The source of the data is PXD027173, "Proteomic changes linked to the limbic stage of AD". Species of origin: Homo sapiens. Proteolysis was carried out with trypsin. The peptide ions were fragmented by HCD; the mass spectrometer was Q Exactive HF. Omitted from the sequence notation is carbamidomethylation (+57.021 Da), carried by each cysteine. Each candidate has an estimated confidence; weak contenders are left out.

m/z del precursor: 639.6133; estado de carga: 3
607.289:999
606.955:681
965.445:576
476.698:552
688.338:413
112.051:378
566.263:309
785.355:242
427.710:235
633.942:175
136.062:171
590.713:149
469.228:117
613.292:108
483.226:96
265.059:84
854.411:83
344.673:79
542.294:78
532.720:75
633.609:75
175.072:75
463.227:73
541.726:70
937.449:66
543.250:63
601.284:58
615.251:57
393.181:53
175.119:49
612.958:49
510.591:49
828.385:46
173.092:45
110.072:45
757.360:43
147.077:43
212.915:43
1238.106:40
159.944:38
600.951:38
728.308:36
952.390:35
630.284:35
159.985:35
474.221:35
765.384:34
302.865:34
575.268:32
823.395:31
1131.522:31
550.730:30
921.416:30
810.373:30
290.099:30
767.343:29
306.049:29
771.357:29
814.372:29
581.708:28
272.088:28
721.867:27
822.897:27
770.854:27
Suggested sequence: SSDSPRPTHPS[Phospho]PQSSNR
Confidence: confident, 99%
Mods: phosphorylation on S11 | Chemical formula: C73H118N27O32P | Precursor mass error: +0.4 ppm | Matched intensity: 72% | Termini: one end was not made by the enzyme | Residues whose order the peaks leave open: P5-R6, P7-T8, P10-S11, P12-Q13, S14-N16
Labelled peaks: 110.072 imm. H, 147.077 a2, 175.072 b2, 175.119 y1, 265.059 int. PS[Phospho], 272.088 b3-H2O, 290.099 b3, 344.673 y6++, 427.710 y8-H3PO4++, 463.227 y4, 474.221 b9-H2O++, 476.698 y8++, 483.226 b9++, 543.250 y14+++, 566.263 b11-H3PO4++, 606.955 parent-H3PO4+++, 607.289 parent-H3PO4+++ iso1, 615.251 b11++, 630.284 b6, 633.609 parent-H2O+++, 633.942 parent-NH3+++, 688.338 y6, 721.867 y13-H3PO4++, 757.360 y7-H3PO4, 765.384 y14-H3PO4++, 770.854 y13++, 771.357 y13++ iso1, 810.373 b8-H2O, 814.372 y14++, 822.897 y15-H3PO4++, 823.395 y15-H3PO4++ iso1, 828.385 b8, 854.411 y8-H3PO4, 937.449 a9, 952.390 y8, 965.445 b9, 1131.522 b11-H3PO4